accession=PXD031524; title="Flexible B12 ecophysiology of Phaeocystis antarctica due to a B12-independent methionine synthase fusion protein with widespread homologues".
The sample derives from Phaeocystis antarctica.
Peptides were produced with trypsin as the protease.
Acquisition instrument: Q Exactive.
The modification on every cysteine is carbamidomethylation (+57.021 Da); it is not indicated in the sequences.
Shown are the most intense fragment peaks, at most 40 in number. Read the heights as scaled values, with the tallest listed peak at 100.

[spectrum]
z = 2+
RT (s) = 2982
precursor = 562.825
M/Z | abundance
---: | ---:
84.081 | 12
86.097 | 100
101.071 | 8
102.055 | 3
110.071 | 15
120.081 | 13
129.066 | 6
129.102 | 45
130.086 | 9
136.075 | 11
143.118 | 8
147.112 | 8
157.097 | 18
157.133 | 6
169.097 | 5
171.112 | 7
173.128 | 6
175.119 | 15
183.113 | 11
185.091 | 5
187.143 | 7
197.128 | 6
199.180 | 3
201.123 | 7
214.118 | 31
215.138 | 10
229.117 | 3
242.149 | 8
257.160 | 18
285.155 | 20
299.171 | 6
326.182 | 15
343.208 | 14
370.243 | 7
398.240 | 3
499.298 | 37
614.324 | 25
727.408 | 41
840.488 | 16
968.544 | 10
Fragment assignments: 175.12 is y1 | 343.21 is y3 | 499.30 is y5 | 614.32 is y6 | 727.41 is y7 | 840.49 is y8 | 968.54 is y10 | 157.10 is b2 | 214.12 is b3 | 285.16 is b4 | 398.24 is b5 | 326.18 is y3-17 | 129.10 is a2 | 257.16 is a4 | 370.24 is a5 | 101.07 is internal GA-28 | 129.07 is internal GA | 169.10 is internal PA | 197.13 is internal VP | 201.12 is internal ID-28 | 229.12 is internal ID | 242.15 is internal GAI | 86.10 is immonium L/I
Candidates:
* GVGAIIDGVPAR (prob. 0.99)
Modified residues: none | Elemental formula: C49H85N15O15 | Calculated monoisotopic mass: 1123.6350 Da | Neutral mass: 1123.635 Da | Residues the ladder does not order: G1-V2, G8-V9, P10-A11